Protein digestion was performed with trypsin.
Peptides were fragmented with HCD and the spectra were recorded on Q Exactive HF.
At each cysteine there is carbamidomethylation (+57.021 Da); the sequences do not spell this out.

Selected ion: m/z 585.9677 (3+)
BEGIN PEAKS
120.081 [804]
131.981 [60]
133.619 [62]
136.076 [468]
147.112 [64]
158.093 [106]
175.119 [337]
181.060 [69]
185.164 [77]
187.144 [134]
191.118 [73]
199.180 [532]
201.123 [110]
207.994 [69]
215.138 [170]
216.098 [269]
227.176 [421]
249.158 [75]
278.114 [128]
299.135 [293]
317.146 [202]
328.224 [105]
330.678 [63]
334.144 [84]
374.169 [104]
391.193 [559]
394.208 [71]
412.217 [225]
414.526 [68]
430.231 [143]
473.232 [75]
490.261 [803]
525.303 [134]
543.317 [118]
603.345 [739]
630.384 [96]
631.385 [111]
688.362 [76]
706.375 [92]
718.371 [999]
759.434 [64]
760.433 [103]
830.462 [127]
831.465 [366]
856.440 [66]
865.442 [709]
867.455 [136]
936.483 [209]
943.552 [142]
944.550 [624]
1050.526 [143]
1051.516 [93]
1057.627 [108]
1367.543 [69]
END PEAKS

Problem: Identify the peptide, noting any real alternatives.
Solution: SQTILYNAFDIVSER
Probability: 0.99
Other possibilities: none

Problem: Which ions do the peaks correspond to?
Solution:
120.081 → imm F
136.076 → imm Y
158.093 → y1-NH3
175.119 → y1
187.144 → internal TI-CO
199.180 → internal IL-CO
215.138 → internal TI
216.098 → b2
227.176 → internal IL
278.114 → internal YN
299.135 → b3-H2O
317.146 → b3
328.224 → internal TIL
374.169 → y3-NH3
391.193 → y3
412.217 → b4-H2O
430.231 → b4
473.232 → y4-NH3
490.261 → y4
525.303 → b5-H2O
543.317 → b5
603.345 → y5
688.362 → b6-H2O
706.375 → b6
718.371 → y6
865.442 → y7
936.483 → y8
1050.526 → y9

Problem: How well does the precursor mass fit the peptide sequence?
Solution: By calculation the m/z is 585.9686, which means an error of -1.5 ppm.

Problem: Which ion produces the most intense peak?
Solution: The peak at m/z 718.371 belongs to y6, i.e. the last 6 residues (DIVSER), charge 1+.

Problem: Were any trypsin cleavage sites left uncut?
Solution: There are none.